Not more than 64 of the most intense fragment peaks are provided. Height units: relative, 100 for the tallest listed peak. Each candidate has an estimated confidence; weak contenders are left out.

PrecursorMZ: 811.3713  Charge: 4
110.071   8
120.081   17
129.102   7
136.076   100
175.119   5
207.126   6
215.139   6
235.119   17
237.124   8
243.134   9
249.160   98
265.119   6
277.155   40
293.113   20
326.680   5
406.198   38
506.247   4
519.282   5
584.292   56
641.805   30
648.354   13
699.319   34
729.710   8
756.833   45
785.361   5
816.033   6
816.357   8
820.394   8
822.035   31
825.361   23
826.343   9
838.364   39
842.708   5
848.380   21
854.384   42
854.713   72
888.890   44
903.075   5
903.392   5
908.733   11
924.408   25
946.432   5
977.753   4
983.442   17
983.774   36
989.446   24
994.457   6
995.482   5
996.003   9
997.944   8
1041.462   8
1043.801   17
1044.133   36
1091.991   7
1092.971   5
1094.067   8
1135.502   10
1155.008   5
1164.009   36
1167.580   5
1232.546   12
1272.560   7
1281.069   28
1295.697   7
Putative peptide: IYELYPHGSTSFATYDDDGVTEEYRTGR (very high, 99%)
Mods: none
Error: +2.6 ppm
Bonds covered: 21 of 27
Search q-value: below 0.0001
Order taken from the database: G19-V20, T21-E23, Y24-G27
Marked peaks: immonium H = 110.07, immonium F = 120.08, immonium Y = 136.08, y1 = 175.12, internal-PH-CO = 207.13, internal-EL-CO = 215.14, internal-PH = 235.12, internal-TY-CO = 237.12, internal-EL = 243.13, a2 = 249.16, internal-TY = 265.12, b2 = 277.16, internal-YE = 293.11, y5 2+ = 326.68, b3 = 406.20, y8 2+ = 506.25, b4 = 519.28, y10 2+ = 584.29, y11 2+ = 641.81, y12 2+ = 699.32, y13 2+ = 756.83, y22 3+ = 822.04, y14 2+ = 838.36, y23 3+ = 854.38, y23 3+ isotope = 854.71, y15 2+ = 888.89, y24 3+ = 908.73, y16 2+ = 924.41, y25 3+ = 946.43, y26 3+ = 989.45, y8-NH3 = 994.46, y17 2+ = 997.94, y18 2+ = 1041.46, y27 3+ = 1043.80, y27 3+ isotope = 1044.13, y19 2+ = 1091.99, y20 2+ = 1135.50, y21-H2O 2+ = 1155.01, y21 2+ = 1164.01, y10 = 1167.58, y22 2+ = 1232.55, y23-NH3 2+ = 1272.56, y23 2+ = 1281.07

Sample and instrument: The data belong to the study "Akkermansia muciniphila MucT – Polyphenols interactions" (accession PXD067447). The sample material stems from Akkermansia muciniphila ATCC BAA-835. Experimental condition: strain: MucT (ATCC BAA-835); material: cells; medium: basal medium; treatment: vehicle control; time: 21 h. The peptides result from digestion with trypsin. Tandem mass spectra were obtained on Orbitrap Exploris 480 by means of HCD fragmentation.